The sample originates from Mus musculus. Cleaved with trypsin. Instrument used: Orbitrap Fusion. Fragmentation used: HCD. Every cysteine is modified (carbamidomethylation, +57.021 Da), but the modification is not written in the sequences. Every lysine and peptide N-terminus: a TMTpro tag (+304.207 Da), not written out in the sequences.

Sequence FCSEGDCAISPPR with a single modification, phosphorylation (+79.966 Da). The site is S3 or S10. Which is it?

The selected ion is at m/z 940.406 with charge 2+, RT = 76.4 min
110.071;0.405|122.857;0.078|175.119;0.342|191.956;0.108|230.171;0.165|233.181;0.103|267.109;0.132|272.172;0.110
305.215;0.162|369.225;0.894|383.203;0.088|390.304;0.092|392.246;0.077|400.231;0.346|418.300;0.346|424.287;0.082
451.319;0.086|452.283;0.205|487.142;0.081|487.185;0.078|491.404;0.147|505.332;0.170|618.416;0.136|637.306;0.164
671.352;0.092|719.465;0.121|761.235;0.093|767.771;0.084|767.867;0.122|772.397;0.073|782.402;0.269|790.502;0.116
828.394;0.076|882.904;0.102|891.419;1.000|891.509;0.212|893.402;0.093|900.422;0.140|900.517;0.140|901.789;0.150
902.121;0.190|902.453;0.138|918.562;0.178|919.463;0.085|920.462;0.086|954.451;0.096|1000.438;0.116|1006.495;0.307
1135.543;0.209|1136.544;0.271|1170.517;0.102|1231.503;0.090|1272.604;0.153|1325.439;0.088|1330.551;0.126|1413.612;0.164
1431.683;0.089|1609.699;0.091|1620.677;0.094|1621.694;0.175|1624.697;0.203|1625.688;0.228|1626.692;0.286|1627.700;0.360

Position of the modification: S10. Written out: FCSEGDCAIS[+79.9663]PPR. Checked against b4 at 828.394, b6 at 1000.438 and b8 at 1231.503: S10 fits, no fit for S3.

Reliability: 0.99
Fragment assignments:
175.119: y1
272.172: y2
305.215: cleaved tag
369.225: y3
424.287: a1
452.283: b1
671.352: a3
782.402: y7-98
828.394: b4
891.419: parent-98^2
954.451: y9-98
1000.438: b6
1170.517: y11-98
1231.503: b8
1330.551: y12-98
1413.612: b10-98